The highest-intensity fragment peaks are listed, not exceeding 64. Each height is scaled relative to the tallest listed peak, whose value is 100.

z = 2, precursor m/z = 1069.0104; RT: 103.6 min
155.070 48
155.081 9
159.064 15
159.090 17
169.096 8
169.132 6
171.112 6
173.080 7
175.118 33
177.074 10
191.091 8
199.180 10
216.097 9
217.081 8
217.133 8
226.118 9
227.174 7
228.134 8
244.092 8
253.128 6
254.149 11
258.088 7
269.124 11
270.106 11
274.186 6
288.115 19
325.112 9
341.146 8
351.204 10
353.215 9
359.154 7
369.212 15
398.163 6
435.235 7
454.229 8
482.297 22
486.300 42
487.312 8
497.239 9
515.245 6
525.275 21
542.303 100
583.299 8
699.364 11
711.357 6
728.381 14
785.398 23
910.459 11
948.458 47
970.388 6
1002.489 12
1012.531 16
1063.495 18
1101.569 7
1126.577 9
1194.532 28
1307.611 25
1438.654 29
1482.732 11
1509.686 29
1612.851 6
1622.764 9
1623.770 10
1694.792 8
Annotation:
175.118  y1
274.186  y2
542.303  y5
728.381  y6
785.398  y7
948.458  y8
1063.495  y9
1194.532  y10
1307.611  y11
1438.654  y12
1509.686  y13
1622.764  y14
515.245  b6
699.364  b8
525.275  y5-NH3
711.357  y6-NH3
226.118  b3-H2O
497.239  b6-H2O
155.081  internal PG
217.081  internal SE
269.124  internal PGN
270.106  internal SEA-H2O
288.115  internal SEA
359.154  internal SEAA
159.090  Imm-W
1623.770  y14 isotope
Ranked matches:
1. GVSEAALAMLMDYGWPGNVR (0.99)
Precursor error: -3.3 ppm; Share of listed intensity explained: 55%; Cleavages seen: 12 of 19; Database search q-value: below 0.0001; From protein: Transcriptional regulatory protein ZraR (zraR, A0A0K2GHG5); Protein positions: 347-366; Taxon: Nitrospira moscoviensis; Observed mass: 2136.006 Da; Order not shown by the fragments: G1-A6, P16-N18

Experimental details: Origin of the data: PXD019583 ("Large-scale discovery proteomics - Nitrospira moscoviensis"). The sample derives from Nitrospira moscoviensis. Soluble proteins: bead/sonication lysis, TCA precipitation, urea, DTT/IAM, trypsin, high pH RP fractionation (8 fractions). Membranes: French press, ultracentrifugation, DDM solubilisation, LysC/trypsin/chymotrypsin digests, Oasis HLB. Nano-LC DDA on Q Exactive Plus, duplicate injections. Recorded for this sample: run type: fraction series; strain: M-1; genome: NZ_CP011801.1; material: cells; medium: NOB mineral salts medium with nitrite; setting: membrane bioreactor, steady state; extract: soluble protein fraction, high pH reversed-phase fractionated; fraction: high pH fraction 8. The digestion used trypsin.